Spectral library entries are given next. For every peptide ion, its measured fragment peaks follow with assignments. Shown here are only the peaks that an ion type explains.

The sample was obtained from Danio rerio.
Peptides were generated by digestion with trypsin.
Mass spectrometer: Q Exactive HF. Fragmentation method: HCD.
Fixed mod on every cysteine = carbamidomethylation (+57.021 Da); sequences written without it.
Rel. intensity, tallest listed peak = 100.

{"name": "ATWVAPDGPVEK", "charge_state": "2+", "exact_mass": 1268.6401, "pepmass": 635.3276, "peak_list": [[129.103, 2, "y1-H2O"], [145.097, 5, "a2"], [147.113, 2, "y1"], [155.082, 2, "b2-H2O"], [159.092, 82, "imm(W)"], [171.113, 2, "int. VA"], [173.092, 6, "b2"], [254.150, 2, "int. GPV"], [258.162, 25, "int. WV-CO"], [260.140, 4, "int. TW-CO"], [270.125, 2, "int. TW-H2O"], [276.156, 3, "y2"], [286.155, 15, "int. WV"], [288.135, 8, "int. TW"], [341.161, 46, "b3-H2O"], [357.193, 6, "int. WVA"], [359.172, 21, "b3"], [371.193, 3, "y7++"], [383.196, 2, "int. VAPD"], [387.203, 3, "int. TWV"], [406.712, 2, "y8++"], [440.231, 5, "b4-H2O"], [458.241, 12, "b4"], [466.232, 6, "int. PDGPV"], [472.279, 5, "y4"], [511.270, 6, "b5-H2O"], [529.299, 39, "y5"], [540.771, 2, "y10-NH3++"], [595.274, 7, "int. PDGPVE"], [644.328, 7, "y6"], [723.368, 6, "y7-H2O"], [741.380, 100, "y7"], [794.404, 6, "y8-H2O"], [812.417, 96, "y8"], [911.485, 36, "y9"], [1097.565, 7, "y10"]]}
ID confidence: 0.99

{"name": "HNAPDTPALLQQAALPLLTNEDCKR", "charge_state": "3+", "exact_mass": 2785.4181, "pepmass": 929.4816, "peak_list": [[110.072, 11, "imm(H)"], [169.098, 5, "int. AP"], [175.119, 11, "y1"], [183.150, 5, "int. LP-CO"], [211.144, 7, "int. LP"], [242.150, 6, "int. LQ"], [252.109, 15, "b2"], [257.124, 8, "int. QQ"], [305.136, 4, "b3-H2O"], [323.147, 9, "b3"], [459.228, 8, "b9++"], [515.771, 9, "b10++"], [623.318, 23, "y10++"], [636.273, 6, "b6"], [643.827, 11, "b12++"], [670.838, 5, "b13-NH3++"], [679.347, 30, "b13++"], [706.361, 7, "b14-NH3++"], [714.860, 5, "b14++"], [715.364, 9, "y12++"], [804.364, 10, "b8"], [917.448, 25, "b9"], [922.403, 15, "y7"], [1030.535, 24, "b10"], [1035.492, 12, "y8"], [1126.593, 4, "y20++"], [1158.596, 13, "b11"], [1228.603, 6, "y10-NH3"], [1232.635, 9, "y22++"], [1245.629, 100, "y10"], [1268.651, 6, "b12-H2O"], [1358.734, 15, "y11"], [1428.713, 9, "b14"], [1429.742, 20, "y12"], [1500.777, 9, "y13"], [1541.796, 9, "b15"], [1628.814, 7, "y14"]]}
ID confidence: 0.99